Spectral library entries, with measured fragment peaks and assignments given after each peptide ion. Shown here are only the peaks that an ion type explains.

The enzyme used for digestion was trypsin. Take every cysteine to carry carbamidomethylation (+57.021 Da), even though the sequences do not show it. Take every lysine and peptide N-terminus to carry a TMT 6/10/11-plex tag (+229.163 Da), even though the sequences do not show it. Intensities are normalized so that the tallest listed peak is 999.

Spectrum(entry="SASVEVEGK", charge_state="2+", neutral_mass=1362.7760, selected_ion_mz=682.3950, data={
    230.169: (999, "whole tag"),
    289.207: (48, "a1+"),
    360.242: (50, "a2+"),
    376.274: (60, "y1+"),
    388.239: (156, "b2+"),
    433.294: (182, "y2+"),
    475.267: (127, "b3+"),
    546.342: (89, "a4+"),
    556.326: (68, "b4-H2O+"),
    562.337: (252, "y3+"),
    574.338: (146, "b4+"),
    661.400: (204, "y4+"),
    673.387: (262, "parent-H2O++"),
    703.379: (325, "b5+"),
    790.449: (256, "y5+"),
    802.449: (137, "b6+"),
    889.518: (110, "y6+"),
    931.488: (265, "b7+"),
    976.546: (207, "y7+"),
    988.511: (105, "b8+")
})
Assignment confidence: very high

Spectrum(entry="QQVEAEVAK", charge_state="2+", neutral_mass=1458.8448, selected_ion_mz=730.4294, data={
    201.086: (84, "int EA"),
    230.169: (999, "whole tag"),
    330.238: (47, "a1+"),
    358.226: (201, "b1+"),
    376.273: (68, "y1+"),
    447.311: (260, "y2+"),
    458.292: (112, "a2+"),
    486.285: (407, "b2+"),
    546.377: (189, "y3+"),
    557.361: (146, "a3+"),
    585.352: (320, "b3+"),
    675.424: (155, "y4+"),
    714.394: (466, "b4+"),
    721.423: (170, "parent-H2O++"),
    721.916: (341, "parent-NH3++"),
    746.459: (367, "y5+"),
    785.438: (127, "b5+"),
    875.503: (336, "y6+"),
    914.476: (240, "b6+"),
    974.567: (168, "y7+"),
    1013.542: (150, "b7+"),
    1084.581: (171, "b8+"),
    1102.627: (220, "y8+")
})
Assignment confidence: very high